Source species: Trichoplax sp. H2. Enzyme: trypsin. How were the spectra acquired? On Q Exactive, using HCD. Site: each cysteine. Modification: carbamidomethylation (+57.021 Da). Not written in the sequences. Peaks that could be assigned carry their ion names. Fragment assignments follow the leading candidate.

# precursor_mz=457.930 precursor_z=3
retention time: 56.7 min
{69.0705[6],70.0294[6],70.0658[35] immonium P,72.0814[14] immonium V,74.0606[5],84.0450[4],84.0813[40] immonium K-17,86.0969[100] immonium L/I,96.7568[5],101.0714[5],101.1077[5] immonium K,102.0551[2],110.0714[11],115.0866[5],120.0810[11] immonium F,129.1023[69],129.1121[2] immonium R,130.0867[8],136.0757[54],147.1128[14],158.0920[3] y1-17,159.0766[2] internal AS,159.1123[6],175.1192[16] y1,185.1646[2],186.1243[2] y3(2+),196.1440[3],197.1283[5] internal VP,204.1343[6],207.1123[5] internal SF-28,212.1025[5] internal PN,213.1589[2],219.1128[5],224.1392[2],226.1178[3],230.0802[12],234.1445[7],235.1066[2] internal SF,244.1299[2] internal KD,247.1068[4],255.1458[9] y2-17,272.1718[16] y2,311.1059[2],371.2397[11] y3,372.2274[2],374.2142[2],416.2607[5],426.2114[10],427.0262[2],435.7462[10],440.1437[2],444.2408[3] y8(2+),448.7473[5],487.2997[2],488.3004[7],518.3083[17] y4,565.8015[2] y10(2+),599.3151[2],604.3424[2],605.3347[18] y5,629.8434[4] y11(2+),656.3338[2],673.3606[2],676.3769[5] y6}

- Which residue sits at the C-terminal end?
  Arginine (R).

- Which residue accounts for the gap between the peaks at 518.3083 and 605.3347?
  The spacing of 87.0264 matches serine (S), whose residue mass is 87.0320.

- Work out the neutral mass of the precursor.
  It is 1370.768 Da, since (m/z − 1.00728) × 3 gives that value.

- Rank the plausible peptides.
  IKKDPNASFVPR
How sure: 99%

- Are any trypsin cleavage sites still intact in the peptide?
  The sequence shows 2: after K2 and K3.

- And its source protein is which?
  Alpha-1,4 glucan phosphorylase (TRIADDRAFT_30133, B3S6D1, Trichoplax adhaerens), residues 582 to 593.

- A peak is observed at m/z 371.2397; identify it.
  m/z 371.2397: y3, the last 3 residues (VPR), charge 1+.